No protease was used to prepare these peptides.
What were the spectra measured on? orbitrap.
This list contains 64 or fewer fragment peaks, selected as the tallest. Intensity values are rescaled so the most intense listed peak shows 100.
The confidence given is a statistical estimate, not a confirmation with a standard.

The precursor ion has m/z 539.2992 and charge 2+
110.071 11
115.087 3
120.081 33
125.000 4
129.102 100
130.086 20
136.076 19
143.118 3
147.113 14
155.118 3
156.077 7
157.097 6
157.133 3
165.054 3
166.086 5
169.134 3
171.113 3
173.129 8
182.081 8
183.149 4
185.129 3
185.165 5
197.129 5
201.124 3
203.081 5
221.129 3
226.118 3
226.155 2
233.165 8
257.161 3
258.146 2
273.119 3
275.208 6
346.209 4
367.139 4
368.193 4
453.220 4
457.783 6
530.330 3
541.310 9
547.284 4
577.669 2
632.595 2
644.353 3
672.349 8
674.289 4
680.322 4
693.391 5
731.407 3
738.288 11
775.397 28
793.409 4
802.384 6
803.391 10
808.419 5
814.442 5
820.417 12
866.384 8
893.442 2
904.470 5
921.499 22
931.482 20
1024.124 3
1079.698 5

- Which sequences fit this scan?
  GVLDRMMKK (high)

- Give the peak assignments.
  a2 (129.10) | y1-17 (130.09) | y1 (147.11) | b2 (157.10) | y2 (275.21) | b5 (541.31) | int RMMK (547.28) | a6 (644.35) | b6 (672.35) | y5 (693.39) | a7 (775.40) | b7 (803.39) | y6 (808.42) | y7-17 (904.47) | y7 (921.50) | b8 (931.48)

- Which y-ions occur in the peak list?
  y1, y2, y5, y6 and y7.

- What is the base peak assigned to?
  The ion a2 gives the peak at m/z 129.102; it corresponds to the first 2 residues (GV), charge 1+, minus CO.

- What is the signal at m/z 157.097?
  m/z 157.097 is identified as b2, representing the first 2 residues (GV), charge 1+.

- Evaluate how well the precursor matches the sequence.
  Calculation gives m/z 539.2990, hence an error of +0.4 ppm.